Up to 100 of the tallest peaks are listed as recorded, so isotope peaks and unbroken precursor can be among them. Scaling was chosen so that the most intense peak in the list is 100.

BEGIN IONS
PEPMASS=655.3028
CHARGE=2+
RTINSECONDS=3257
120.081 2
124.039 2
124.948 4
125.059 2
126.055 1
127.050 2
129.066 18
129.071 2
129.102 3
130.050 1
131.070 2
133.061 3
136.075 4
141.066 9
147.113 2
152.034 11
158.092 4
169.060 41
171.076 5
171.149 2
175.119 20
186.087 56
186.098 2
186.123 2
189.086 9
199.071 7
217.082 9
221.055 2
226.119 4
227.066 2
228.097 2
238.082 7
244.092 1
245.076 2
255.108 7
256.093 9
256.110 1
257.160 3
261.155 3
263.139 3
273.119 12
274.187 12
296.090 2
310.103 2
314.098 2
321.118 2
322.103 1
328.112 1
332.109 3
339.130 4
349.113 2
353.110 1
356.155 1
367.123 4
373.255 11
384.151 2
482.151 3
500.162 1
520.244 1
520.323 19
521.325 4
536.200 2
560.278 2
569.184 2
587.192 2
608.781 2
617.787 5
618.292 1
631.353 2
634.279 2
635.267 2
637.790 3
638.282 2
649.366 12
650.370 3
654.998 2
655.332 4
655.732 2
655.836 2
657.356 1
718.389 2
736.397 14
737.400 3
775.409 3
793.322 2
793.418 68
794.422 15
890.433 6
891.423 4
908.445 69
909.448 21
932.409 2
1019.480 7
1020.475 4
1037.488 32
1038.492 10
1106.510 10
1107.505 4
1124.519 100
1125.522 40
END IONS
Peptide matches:
  GQSEDGSEFVVR (very strong, 99%)
Modified residues: none
Formula: C54H84N16O22
Theoretical neutral mass: 1308.5946 Da
Precursor error: -2.7 ppm
Bond coverage: 10 of 11
Neutral mass: 1308.591 Da
Order not fixed by the main ion series: G1-Q2
Assignments:
  120.081 F immonium
  158.092 a2
  169.060 b2-NH3
  175.119 y1
  186.087 b2
  189.086 internal-SE-CO
  199.071 internal-SE-H2O
  217.082 internal-SE
  227.066 internal-ED-H2O
  245.076 internal-ED
  255.108 b3-H2O
  256.093 b3-NH3
  256.110 b3-H2O isotope
  257.160 y2-NH3
  273.119 b3
  274.187 y2
  314.098 internal-SED-H2O
  332.109 internal-SED
  373.255 y3
  384.151 b4-H2O
  500.162 b5-NH3
  520.323 y4
  521.325 y4 isotope
  617.787 y11-H2O++
  618.292 y11-H2O++ isotope
  631.353 y5-H2O
  649.366 y5
  650.370 y5 isotope
  718.389 y6-H2O
  736.397 y6
  737.400 y6 isotope
  775.409 y7-H2O
  793.418 y7
  794.422 y7 isotope
  890.433 y8-H2O
  891.423 y8-NH3
  908.445 y8
  909.448 y8 isotope
  1019.480 y9-H2O
  1020.475 y9-H2O isotope
  1037.488 y9
  1038.492 y9 isotope
  1106.510 y10-H2O
  1107.505 y10-H2O isotope
  1124.519 y10
  1125.522 y10 isotope

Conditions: The biological material was derived from Marchantia polymorpha. Peptides were produced with trypsin as the protease. Note that the data were acquired on Orbitrap Exploris 480 with HCD fragmentation.